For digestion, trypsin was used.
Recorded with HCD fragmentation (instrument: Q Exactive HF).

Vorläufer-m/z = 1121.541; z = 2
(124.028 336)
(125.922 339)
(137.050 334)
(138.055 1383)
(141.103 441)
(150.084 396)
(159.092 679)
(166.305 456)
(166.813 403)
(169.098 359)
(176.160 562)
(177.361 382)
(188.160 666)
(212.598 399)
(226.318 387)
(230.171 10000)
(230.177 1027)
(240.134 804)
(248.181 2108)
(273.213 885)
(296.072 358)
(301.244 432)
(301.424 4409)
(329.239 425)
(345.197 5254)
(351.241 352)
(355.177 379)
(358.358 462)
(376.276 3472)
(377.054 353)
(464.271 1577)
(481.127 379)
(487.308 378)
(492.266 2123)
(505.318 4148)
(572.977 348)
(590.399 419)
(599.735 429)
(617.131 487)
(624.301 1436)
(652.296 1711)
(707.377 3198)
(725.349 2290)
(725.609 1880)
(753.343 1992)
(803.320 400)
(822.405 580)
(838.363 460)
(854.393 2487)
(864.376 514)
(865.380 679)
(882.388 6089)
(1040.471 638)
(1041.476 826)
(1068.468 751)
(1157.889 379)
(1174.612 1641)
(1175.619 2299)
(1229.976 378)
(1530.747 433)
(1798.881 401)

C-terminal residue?
The residue is lysine (K).

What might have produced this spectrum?
(tmt)-DFC(cam)TEWPAALDSDEK(tmt)
Est. probability: 99%

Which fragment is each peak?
[(141.103, "internal PA-CO"), (159.092, "immonium W"), (169.098, "internal PA"), (230.171, "cleaved tag"), (240.134, "internal PAA"), (345.197, "b1"), (355.177, "internal WPA"), (376.276, "y1"), (464.271, "a2"), (487.308, "y2-H2O"), (492.266, "b2"), (505.318, "y2"), (624.301, "a3"), (652.296, "b3"), (707.377, "y4"), (725.349, "a4"), (753.343, "b4"), (822.405, "y5"), (854.393, "a5"), (864.376, "b5-H2O"), (882.388, "b5"), (1040.471, "a6"), (1041.476, "a6 M+1"), (1068.468, "b6"), (1174.612, "y9"), (1175.619, "y9 M+1")]